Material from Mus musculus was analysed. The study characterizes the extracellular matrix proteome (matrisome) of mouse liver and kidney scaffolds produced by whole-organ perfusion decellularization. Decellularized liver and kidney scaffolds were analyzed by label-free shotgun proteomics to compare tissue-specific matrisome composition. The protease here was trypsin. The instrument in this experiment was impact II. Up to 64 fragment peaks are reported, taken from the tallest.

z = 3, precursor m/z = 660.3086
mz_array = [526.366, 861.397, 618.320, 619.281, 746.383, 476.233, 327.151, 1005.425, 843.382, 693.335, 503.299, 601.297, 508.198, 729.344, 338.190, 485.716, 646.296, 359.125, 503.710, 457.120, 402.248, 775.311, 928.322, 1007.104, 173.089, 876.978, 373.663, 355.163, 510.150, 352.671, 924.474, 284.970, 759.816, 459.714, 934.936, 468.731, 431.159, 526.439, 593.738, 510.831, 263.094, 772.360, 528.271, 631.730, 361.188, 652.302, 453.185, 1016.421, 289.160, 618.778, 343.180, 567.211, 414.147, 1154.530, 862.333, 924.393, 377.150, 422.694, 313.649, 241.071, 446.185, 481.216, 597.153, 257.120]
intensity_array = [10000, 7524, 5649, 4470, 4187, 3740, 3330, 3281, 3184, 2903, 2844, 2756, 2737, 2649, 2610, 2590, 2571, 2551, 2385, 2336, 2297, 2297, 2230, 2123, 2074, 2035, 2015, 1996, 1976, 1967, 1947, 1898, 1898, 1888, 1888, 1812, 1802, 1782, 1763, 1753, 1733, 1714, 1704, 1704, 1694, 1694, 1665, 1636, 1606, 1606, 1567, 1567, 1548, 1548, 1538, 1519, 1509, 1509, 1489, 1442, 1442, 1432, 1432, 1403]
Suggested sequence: ATM[Oxidation]RPDSTEIDQDTINR 0.80 / ATMRP[Oxidation]DSTEIDQDTINR 0.15
The doubt is over which residue is modified.
Protein's organism: Mus musculus | Measured neutral mass: 1977.904 Da
Fragment assignments for the first candidate: y2 289.16, y3 402.25, y7-17^2+ 422.69, b4 476.23, y4 503.30, y5-17 601.30, y5 618.32, y6-17 729.34, y6 746.38, y7-18 843.38, y7 861.40, b9 1005.43